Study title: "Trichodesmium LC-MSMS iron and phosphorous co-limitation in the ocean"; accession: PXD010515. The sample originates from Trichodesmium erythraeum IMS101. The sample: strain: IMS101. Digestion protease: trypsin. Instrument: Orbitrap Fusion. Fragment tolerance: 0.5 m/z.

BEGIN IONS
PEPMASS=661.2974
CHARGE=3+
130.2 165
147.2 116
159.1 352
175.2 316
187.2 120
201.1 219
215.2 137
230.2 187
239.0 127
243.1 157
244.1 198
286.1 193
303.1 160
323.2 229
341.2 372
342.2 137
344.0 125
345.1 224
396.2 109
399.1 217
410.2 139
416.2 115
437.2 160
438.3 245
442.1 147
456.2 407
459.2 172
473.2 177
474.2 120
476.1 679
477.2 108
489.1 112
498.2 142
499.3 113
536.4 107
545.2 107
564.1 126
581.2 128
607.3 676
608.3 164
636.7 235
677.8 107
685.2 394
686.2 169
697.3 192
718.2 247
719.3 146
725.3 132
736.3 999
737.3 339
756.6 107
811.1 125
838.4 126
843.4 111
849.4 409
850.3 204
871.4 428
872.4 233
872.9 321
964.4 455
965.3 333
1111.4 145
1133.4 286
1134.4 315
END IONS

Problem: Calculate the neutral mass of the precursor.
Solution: The neutral mass is 1980.870 Da, from (m/z − 1.00728) × 3.

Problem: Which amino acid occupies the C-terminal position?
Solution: Arginine (R)

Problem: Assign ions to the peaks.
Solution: [(159.1, "imm W"), (175.2, "y1"), (230.2, "b2"), (345.1, "b3"), (456.2, "b4-NH3"), (459.2, "y3-NH3"), (473.2, "b4"), (476.1, "y3"), (477.2, "y3 13C"), (607.3, "y4"), (608.3, "y4 13C"), (685.2, "b6"), (686.2, "b6 13C"), (718.2, "y5-H2O"), (736.3, "y5"), (737.3, "y5 13C"), (849.4, "y6"), (850.3, "y6 13C"), (871.4, "b7"), (872.4, "b7 13C"), (964.4, "y7"), (965.3, "y7 13C"), (1111.4, "y8"), (1133.4, "b9")]

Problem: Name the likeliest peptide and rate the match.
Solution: KTDQPDWFDLEMWDR
ID confidence: secure
Other candidates: nothing close

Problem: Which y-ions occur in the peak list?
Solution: y1, y3, y4, y5, y6, y7 and y8.

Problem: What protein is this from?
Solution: Single-stranded DNA-binding protein (Tery_1149, Q116R3), residues 40 to 54.

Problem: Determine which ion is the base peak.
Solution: The peak at m/z 736.3 belongs to y5, i.e. the last 5 residues (EMWDR), charge 1+.